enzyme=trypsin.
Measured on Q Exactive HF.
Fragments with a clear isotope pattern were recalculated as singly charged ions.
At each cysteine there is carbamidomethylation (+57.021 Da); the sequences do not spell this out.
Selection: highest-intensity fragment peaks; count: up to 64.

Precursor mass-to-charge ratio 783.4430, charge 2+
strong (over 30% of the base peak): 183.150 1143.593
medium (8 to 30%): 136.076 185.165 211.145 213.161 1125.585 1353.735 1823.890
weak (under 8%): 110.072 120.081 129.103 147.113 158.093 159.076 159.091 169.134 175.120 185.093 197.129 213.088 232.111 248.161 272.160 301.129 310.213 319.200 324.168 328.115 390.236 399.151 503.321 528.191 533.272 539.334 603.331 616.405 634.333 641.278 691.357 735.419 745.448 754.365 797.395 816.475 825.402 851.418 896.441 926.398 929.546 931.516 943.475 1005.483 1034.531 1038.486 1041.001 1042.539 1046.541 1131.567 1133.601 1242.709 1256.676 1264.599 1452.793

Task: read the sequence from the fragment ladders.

The 2+ precursor at m/z 783.4430 corresponds to a neutral mass of 1564.871 Da.

From a start of water plus a proton (19.018), the y ions read from the C-terminal end:
y1 147.113: +128.095 = K
y2 248.161: +101.048 = T
y3 319.200: +71.039 = A
y4 390.236: +71.036 = A
y5 503.321: +113.085 = L/I
y6 616.405: +113.084 = L/I
y7 745.448: +129.043 = E
y? 931.516: +186.068 = a gap (could be W, or A + D, or E + G, in either order)
y? 1046.541: +115.025 = D
y? 1143.593: +97.052 = P
y? 1256.676: +113.083 = L/I
y? 1353.735: +97.059 = P
y? 1452.793: +99.058 = V
MH+ - last y ion: 113.09 = L/I

From a start of one proton (1.007), the b ions read from the N-terminal end:
b2 213.161: +212.154 = a gap (could be L/I + V, in either order)
b3 310.213: +97.052 = P

Together the steps give LVPLPD{186.068}ELLAATK, with each open stretch written as its mass. L = Leu or Ile.

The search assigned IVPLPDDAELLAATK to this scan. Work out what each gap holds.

DA weighs 186.064, for the gap of 186.068.
The peptide's calculated mass is 1564.871 Da.

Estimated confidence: 0.99
Ion assignments:
129.103 y1-H2O
147.113 y1
169.134 int(VP-CO)
183.150 int(PL-CO)
185.093 int(PD-CO)
185.165 a2
197.129 int(VP)
211.145 int(PL)
213.088 int(PD)
213.161 b2
248.161 y2
310.213 b3
319.200 y3
328.115 int(PDD)
390.236 y4
399.151 int(PDDA)
503.321 y5
528.191 int(PDDAE)
616.405 y6
641.278 int(PDDAEL)
745.448 y7
931.516 y9
1046.541 y10
1125.585 y11-H2O
1143.593 y11
1256.676 y12
1353.735 y13
1452.793 y14